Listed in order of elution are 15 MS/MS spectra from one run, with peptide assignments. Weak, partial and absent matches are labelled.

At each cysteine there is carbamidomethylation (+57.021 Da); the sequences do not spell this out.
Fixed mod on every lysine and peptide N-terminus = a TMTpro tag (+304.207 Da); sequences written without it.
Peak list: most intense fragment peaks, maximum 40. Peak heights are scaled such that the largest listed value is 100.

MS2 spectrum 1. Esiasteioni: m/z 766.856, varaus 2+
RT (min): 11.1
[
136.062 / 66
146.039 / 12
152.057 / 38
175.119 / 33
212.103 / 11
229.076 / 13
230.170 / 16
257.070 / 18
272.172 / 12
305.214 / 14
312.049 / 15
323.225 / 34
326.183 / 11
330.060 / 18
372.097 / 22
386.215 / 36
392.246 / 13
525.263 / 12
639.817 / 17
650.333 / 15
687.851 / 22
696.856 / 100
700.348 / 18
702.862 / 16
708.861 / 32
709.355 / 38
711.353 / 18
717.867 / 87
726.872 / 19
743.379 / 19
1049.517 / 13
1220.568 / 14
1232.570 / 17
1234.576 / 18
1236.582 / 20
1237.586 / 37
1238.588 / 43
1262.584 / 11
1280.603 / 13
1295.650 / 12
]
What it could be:
  SEESRSS[Phospho]PNR 0.80
Peak annotations: 175.119 is y1; 305.214 is intact tag; 386.215 is y3; 392.246 is b1; 525.263 is b7-H3PO4^2; 650.333 is b3; 717.867 is prec-H3PO4^2; 1049.517 is b7-H3PO4

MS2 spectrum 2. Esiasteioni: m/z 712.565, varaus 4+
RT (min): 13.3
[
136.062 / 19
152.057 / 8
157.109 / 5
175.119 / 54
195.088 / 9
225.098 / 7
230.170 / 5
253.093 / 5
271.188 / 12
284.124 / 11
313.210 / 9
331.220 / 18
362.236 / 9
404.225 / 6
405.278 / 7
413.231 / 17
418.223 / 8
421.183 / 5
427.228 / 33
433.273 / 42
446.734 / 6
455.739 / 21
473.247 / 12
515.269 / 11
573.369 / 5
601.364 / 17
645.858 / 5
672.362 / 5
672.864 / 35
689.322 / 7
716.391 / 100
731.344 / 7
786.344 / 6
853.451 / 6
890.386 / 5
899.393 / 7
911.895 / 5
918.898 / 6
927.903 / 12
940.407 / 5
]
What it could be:
  GAPADHGPEGSGGERHSDTDS[Phospho]DRR 0.75
  GAPADHGPEGSGGERHSDT[Phospho]DSDRR 0.10
Same sequence; the site is what is uncertain.
Peak annotations for the leading candidate: 157.109 is y1-H2O; 175.119 is y1; 195.088 is internal HG; 225.098 is internal HS; 253.093 is internal DH; 284.124 is internal PAD; 313.210 is y2-H2O; 331.220 is y2; 362.236 is b1; 405.278 is a2; 418.223 is b6-H2O^2; 421.183 is internal PADH; 427.228 is b6^2; 433.273 is b2; 446.734 is b7-H2O^2; 455.739 is b7^2; 515.269 is y4-H3PO4; 573.369 is a4; 601.364 is b4; 716.391 is b5; 731.344 is y6-H3PO4; 853.451 is b6

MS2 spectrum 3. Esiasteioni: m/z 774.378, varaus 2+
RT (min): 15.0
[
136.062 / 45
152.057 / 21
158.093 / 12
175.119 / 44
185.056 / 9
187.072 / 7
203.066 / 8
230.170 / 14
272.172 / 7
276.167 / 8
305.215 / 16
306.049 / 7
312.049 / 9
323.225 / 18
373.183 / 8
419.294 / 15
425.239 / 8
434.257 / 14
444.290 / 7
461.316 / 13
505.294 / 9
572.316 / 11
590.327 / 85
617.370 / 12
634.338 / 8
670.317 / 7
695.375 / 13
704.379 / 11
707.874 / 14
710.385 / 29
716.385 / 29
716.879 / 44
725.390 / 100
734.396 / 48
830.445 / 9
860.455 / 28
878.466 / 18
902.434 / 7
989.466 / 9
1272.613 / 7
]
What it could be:
  RSS[Phospho]QDSLNTR 0.85
  RS[Phospho]SQDSLNTR 0.10
  RSSQDS[Phospho]LNTR 0.05
Same sequence; the site is what is uncertain.
Mods: phosphorylation on S3
Elemental formula: C52[13C]7H104N19[15N]2O25P
Monoisotopic mass: 1546.7425 Da
Peak annotations for the leading candidate: 158.093 is y1-NH3; 175.119 is y1; 185.056 is internal DS-H2O; 203.066 is internal DS; 276.167 is y2; 305.215 is intact tag; 373.183 is y3-NH3; 461.316 is b1; 572.316 is y5-H2O; 590.327 is y5; 617.370 is b3-H3PO4; 725.390 is prec-H3PO4^2; 860.455 is b5-H3PO4; 902.434 is y8-H3PO4; 989.466 is y9-H3PO4

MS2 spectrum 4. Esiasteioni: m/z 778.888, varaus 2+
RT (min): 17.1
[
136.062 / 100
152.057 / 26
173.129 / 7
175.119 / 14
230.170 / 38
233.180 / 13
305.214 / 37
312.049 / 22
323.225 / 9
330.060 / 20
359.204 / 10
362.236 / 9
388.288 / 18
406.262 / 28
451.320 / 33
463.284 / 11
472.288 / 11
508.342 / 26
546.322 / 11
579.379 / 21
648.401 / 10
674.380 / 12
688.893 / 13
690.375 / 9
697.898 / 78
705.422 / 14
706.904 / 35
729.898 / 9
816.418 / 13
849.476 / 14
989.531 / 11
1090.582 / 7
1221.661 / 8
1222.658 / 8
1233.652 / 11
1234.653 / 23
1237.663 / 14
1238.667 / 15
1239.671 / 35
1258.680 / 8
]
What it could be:
  TGM[Oxidation]GSGS[Phospho]AGK 0.95
Mods: oxidation on M3 and phosphorylation on S7
Elemental formula: C48[13C]14H108N13[15N]4O24PS
Monoisotopic mass: 1555.7563 Da
Peak annotations: 305.214 is intact tag; 406.262 is b1; 451.320 is y1; 463.284 is b2; 508.342 is y2; 546.322 is b3-CH4SO; 579.379 is y3; 648.401 is y4-H3PO4; 690.375 is b5-CH4SO; 705.422 is y5-H3PO4; 729.898 is prec-H3PO4^2; 849.476 is y7-H3PO4

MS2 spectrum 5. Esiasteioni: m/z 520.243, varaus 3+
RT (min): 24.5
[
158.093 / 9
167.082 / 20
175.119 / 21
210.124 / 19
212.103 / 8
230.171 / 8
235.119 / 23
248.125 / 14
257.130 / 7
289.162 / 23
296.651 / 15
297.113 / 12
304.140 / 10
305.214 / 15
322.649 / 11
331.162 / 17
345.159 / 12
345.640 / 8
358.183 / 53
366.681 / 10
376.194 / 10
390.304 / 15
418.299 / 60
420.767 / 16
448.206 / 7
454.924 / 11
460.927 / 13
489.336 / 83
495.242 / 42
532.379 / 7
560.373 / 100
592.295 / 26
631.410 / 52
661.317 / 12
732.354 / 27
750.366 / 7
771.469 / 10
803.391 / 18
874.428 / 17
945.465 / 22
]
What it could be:
  SRSHS[Phospho]PM[Oxidation]SNR 0.85
Mods: phosphorylation on S5 and oxidation on M7
Elemental formula: C52[13C]7H101N20[15N]2O23PS
Monoisotopic mass: 1557.7044 Da
Peak annotations: 158.093 is y1-NH3; 175.119 is y1; 289.162 is y2; 305.214 is intact tag; 345.159 is y6-H3PO4^2; 358.183 is y3-H2O; 376.194 is y3

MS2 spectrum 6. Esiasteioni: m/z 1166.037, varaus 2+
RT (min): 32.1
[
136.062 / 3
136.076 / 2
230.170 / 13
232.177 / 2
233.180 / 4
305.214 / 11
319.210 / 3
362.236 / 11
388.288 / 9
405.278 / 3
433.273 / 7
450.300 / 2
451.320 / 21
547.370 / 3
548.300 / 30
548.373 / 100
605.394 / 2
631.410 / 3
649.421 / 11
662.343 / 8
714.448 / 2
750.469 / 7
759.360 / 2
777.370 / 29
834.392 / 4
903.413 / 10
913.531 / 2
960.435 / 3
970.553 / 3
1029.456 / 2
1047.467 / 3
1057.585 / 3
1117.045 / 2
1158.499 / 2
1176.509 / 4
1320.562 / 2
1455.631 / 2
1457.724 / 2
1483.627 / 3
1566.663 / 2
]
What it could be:
  GADNDGS[Phospho]GSESGYTTPK 0.80
  GADNDGSGS[Phospho]ESGYTTPK 0.20
Same sequence; the site is what is uncertain.
Peak annotations for the leading candidate: 136.076 is Imm-Y; 305.214 is intact tag; 362.236 is b1; 405.278 is a2; 433.273 is b2; 451.320 is y1; 548.300 is b3; 548.373 is y2; 631.410 is y3-H2O; 649.421 is y3; 662.343 is b4; 750.469 is y4; 759.360 is b5-H2O; 777.370 is b5; 834.392 is b6; 903.413 is b7-H3PO4; 913.531 is y5; 960.435 is b8-H3PO4; 970.553 is y6; 1047.467 is b9-H3PO4; 1057.585 is y7; 1117.045 is prec-H3PO4^2; 1176.509 is b10-H3PO4; 1320.562 is b12-H3PO4; 1483.627 is b13-H3PO4

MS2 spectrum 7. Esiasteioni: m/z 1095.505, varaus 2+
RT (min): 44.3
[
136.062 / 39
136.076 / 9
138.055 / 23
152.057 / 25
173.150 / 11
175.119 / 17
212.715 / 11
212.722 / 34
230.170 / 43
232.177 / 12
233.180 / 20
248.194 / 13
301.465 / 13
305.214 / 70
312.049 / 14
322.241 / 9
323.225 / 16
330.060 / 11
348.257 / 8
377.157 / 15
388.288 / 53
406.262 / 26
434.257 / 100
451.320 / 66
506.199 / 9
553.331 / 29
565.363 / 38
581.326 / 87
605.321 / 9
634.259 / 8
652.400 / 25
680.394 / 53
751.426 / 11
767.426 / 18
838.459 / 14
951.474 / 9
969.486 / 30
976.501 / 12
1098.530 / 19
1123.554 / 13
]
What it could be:
  EFVSSDESS[Phospho]SGENK 0.60
  EFVSSDES[Phospho]SSGENK 0.35
Same sequence; the site is what is uncertain.
Peak annotations for the leading candidate: 305.214 is intact tag; 406.262 is a1; 434.257 is b1; 451.320 is y1; 553.331 is a2; 565.363 is y2; 581.326 is b2; 652.400 is a3; 680.394 is b3; 751.426 is y4; 767.426 is b4; 838.459 is y5; 951.474 is b6-H2O; 969.486 is b6; 1098.530 is b7; 1123.554 is y8-H3PO4

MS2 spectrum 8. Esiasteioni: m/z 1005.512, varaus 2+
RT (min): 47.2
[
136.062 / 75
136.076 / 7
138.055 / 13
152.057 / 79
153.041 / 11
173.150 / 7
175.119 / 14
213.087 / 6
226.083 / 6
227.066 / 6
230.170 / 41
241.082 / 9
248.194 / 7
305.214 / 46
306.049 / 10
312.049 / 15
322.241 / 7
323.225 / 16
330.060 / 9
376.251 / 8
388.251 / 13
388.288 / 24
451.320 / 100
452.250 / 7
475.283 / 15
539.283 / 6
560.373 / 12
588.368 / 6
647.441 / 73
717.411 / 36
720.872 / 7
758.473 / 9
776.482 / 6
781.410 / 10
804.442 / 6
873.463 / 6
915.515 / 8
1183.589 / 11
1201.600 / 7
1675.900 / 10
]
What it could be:
  M[Oxidation]SLES[Phospho]SQAEPVK 0.70
  M[Oxidation]SLESS[Phospho]QAEPVK 0.30
Same sequence; the site is what is uncertain.
Peak annotations for the leading candidate: 305.214 is intact tag; 451.320 is y1; 452.250 is b1; 475.283 is b2-CH4SO; 539.283 is b2; 588.368 is b3-CH4SO; 647.441 is y3; 717.411 is b4-CH4SO; 758.473 is y4-H2O; 776.482 is y4; 781.410 is b4

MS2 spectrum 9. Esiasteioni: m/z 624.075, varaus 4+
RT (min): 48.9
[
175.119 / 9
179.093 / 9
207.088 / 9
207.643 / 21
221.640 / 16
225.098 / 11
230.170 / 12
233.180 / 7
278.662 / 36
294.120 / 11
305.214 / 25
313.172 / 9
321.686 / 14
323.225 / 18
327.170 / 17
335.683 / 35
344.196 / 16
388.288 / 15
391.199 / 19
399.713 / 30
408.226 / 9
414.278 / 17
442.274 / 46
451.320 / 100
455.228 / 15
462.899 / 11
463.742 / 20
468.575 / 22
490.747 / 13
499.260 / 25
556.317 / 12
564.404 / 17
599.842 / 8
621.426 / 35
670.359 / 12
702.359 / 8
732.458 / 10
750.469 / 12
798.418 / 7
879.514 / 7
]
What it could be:
  HNNQQALSHS[Phospho]IEEGLK 0.80
  HNNQQALS[Phospho]HSIEEGLK 0.20
Same sequence; the site is what is uncertain.
Peak annotations for the leading candidate: 207.088 is internal SH-H2O; 221.640 is b1^2; 225.098 is internal SH; 278.662 is b2^2; 305.214 is intact tag; 327.170 is b3-NH3^2; 335.683 is b3^2; 391.199 is b4-NH3^2; 399.713 is b4^2; 414.278 is a1; 442.274 is b1; 451.320 is y1; 455.228 is b5-NH3^2; 463.742 is b5^2; 490.747 is b6-NH3^2; 499.260 is b6^2; 556.317 is b2; 564.404 is y2; 599.842 is y8-H3PO4^2; 621.426 is y3; 670.359 is b3; 702.359 is b10-H3PO4^2; 732.458 is y4-H2O; 750.469 is y4; 798.418 is b4; 879.514 is y5

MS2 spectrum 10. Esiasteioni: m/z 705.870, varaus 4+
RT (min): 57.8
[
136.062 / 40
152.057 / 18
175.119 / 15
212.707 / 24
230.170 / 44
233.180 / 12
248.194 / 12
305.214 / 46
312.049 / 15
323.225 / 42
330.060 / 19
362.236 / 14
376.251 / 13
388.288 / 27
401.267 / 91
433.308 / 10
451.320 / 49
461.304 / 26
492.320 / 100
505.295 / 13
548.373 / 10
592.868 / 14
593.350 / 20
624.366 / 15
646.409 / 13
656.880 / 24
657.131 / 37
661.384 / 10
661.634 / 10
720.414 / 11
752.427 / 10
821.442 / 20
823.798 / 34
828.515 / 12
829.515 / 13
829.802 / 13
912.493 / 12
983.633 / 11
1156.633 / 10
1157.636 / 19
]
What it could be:
  GVYQKAS[Phospho]DSDLS[Phospho]PPRK 0.98
Mods: phosphorylation on S7 and phosphorylation on S12
Elemental formula: C99[13C]21H199N25[15N]6O41P2
Monoisotopic mass: 2819.4442 Da
Peak annotations: 305.214 is intact tag; 362.236 is b1; 401.267 is y4^2; 433.308 is a2; 451.320 is y1; 461.304 is b2; 492.320 is y6-H3PO4^2; 592.868 is b5^2; 593.350 is y8-H3PO4^2; 624.366 is b3; 720.414 is b8-H3PO4^2; 752.427 is b4; 821.442 is b10-H3PO4^2; 983.633 is y6-H3PO4

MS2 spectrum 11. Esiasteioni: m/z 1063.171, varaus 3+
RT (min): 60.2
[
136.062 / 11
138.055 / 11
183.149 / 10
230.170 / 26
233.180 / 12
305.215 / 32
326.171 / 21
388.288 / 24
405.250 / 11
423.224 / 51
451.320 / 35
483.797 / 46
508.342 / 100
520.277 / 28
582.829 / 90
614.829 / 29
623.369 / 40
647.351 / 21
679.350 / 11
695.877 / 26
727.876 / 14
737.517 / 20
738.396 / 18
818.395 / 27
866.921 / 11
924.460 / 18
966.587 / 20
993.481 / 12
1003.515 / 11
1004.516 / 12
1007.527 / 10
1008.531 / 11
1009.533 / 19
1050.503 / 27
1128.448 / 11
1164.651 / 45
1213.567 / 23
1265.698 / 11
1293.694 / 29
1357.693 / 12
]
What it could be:
  KNDM[Oxidation]DEPPPLDYGS[Phospho]GEDDGK 0.99
Mods: oxidation on M4 and phosphorylation on S14
Elemental formula: C114[13C]21H211N26[15N]6O51PS
Monoisotopic mass: 3186.4886 Da
Peak annotations: 305.215 is intact tag; 326.171 is internal PLD; 405.250 is internal PPPL; 423.224 is internal PPLD; 451.320 is y1; 483.797 is b3^2; 508.342 is y2; 520.277 is internal PPPLD; 614.829 is b5^2; 623.369 is y3; 679.350 is b6^2; 727.876 is b7^2; 737.517 is b1; 738.396 is y4; 818.395 is y13-H3PO4^2; 866.921 is y14-H3PO4^2; 924.460 is y6; 966.587 is b3; 993.481 is y7-H3PO4; 1050.503 is y8-H3PO4; 1164.651 is b5-CH4SO; 1213.567 is y9-H3PO4; 1293.694 is b6-CH4SO; 1357.693 is b6

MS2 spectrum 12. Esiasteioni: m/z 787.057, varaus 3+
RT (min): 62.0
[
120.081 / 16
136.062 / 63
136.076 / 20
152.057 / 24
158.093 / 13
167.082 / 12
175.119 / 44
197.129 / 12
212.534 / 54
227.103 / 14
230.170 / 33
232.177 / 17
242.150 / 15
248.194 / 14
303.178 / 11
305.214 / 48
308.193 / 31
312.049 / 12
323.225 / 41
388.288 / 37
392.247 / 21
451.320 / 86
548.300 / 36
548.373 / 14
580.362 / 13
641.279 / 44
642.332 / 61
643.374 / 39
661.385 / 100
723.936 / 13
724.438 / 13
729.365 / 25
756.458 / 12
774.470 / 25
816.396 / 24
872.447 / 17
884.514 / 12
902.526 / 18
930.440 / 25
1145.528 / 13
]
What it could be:
  SSS[Phospho]LIQLTSQNSSPNQQR 0.65
  SS[Phospho]SLIQLTSQNSSPNQQR 0.30
Same sequence; the site is what is uncertain.
Peak annotations for the leading candidate: 158.093 is y1-NH3; 175.119 is y1; 303.178 is y2; 305.214 is intact tag; 392.247 is b1; 548.300 is b3-H3PO4; 642.332 is y5; 661.385 is b4-H3PO4; 729.365 is y6; 774.470 is b5-H3PO4; 816.396 is y7; 872.447 is b5; 902.526 is b6-H3PO4; 930.440 is y8; 1145.528 is y10

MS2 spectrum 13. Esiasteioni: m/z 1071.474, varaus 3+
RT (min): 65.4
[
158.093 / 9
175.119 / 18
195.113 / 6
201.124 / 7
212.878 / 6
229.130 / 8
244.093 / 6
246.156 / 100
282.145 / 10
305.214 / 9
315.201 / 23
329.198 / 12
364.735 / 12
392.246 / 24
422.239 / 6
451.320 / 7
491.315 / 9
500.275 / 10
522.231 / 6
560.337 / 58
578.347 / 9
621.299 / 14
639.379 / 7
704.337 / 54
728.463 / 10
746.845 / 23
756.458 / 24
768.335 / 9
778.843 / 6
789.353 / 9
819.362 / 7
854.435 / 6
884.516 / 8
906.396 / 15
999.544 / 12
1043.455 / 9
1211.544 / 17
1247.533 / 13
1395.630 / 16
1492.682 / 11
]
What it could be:
  SVS[Phospho]PVQDLDDDTPPSPAHSDM[Oxidation]PYDAR 0.90
Mods: phosphorylation on S3 and oxidation on M21
Elemental formula: C126[13C]7H204N33[15N]2O53PS
Monoisotopic mass: 3211.3978 Da
Peak annotations: 158.093 is y1-NH3; 175.119 is y1; 195.113 is internal PP; 229.130 is y2-NH3; 244.093 is internal QD; 246.156 is y2; 282.145 is internal PPS; 305.214 is intact tag; 392.246 is b1; 491.315 is b2; 560.337 is b3-H3PO4; 621.299 is y5; 704.337 is y6-CH4SO; 746.845 is y14-CH4SO^2; 756.458 is b5-H3PO4; 768.335 is y6; 778.843 is y14^2; 819.362 is y7-CH4SO; 854.435 is b5; 884.516 is b6-H3PO4; 906.396 is y8-CH4SO; 999.544 is b7-H3PO4; 1043.455 is y9-CH4SO; 1211.544 is y11-CH4SO; 1395.630 is y13-CH4SO; 1492.682 is y14-CH4SO

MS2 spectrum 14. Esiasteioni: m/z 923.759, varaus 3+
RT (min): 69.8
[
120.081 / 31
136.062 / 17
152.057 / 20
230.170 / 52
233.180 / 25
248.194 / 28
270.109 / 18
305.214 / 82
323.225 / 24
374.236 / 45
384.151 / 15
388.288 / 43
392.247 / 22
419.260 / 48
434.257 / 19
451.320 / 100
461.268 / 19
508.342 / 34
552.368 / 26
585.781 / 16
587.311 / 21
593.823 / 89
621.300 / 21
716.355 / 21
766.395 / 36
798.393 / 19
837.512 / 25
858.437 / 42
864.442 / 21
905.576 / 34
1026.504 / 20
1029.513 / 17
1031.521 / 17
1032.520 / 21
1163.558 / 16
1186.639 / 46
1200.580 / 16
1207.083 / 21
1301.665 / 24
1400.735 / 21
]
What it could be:
  SS[Phospho]GS[Phospho]ETEQVVDFSDRETK 0.35
  SS[Phospho]GSET[Phospho]EQVVDFSDRETK 0.20
  S[Phospho]SGS[Phospho]ETEQVVDFSDRETK 0.15
  SSGS[Phospho]ET[Phospho]EQVVDFSDRETK 0.10
Same sequence; the site is what is uncertain.
Peak annotations for the leading candidate: 120.081 is Imm-F; 305.214 is intact tag; 392.247 is b1; 419.260 is y4^2; 451.320 is y1; 461.268 is b2-H3PO4; 552.368 is y2; 593.823 is y7^2; 837.512 is y4; 1186.639 is y7; 1301.665 is y8; 1400.735 is y9

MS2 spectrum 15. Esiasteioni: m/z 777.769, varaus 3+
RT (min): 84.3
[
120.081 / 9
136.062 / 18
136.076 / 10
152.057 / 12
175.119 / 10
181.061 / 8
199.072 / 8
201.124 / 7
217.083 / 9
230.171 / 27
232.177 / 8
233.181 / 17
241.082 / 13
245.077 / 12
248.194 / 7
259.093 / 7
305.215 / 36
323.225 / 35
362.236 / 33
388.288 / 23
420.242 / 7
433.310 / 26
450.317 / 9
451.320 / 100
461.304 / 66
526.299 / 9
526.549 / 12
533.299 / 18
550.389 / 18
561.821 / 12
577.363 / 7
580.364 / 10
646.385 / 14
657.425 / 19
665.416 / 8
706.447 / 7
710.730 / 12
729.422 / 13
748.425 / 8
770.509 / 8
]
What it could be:
  GVPVISVKTS[Phospho]GS[Phospho]K 0.35
  GVPVIS[Phospho]VKTSGS[Phospho]K 0.35
  GVPVISVKT[Phospho]SGS[Phospho]K 0.15
  GVPVIS[Phospho]VKTS[Phospho]GSK 0.10
Same sequence; the site is what is uncertain.
Peak annotations for the leading candidate: 305.215 is intact tag; 362.236 is b1; 433.310 is a2; 451.320 is y1; 461.304 is b2; 577.363 is y3-H3PO4; 657.425 is b4; 770.509 is b5

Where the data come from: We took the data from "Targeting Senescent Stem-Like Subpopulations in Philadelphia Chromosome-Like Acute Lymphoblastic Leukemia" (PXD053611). Sample species: Mus musculus. Sample conditions: run type: fraction series; material: leukemia cells from xenograft; health: CRLF2-rearranged Ph-like B-cell acute lymphoblastic leukemia; treatment: ruxolitinib in vivo; extract: TiO2 phosphopeptide enrichment; mixed channels: ruxolitinib 0, 3, 7, 28, 56 days in two xenograft models; fraction: 7. Protein digestion was performed with trypsin. Spectra from Q Exactive HF, fragmentation method HCD.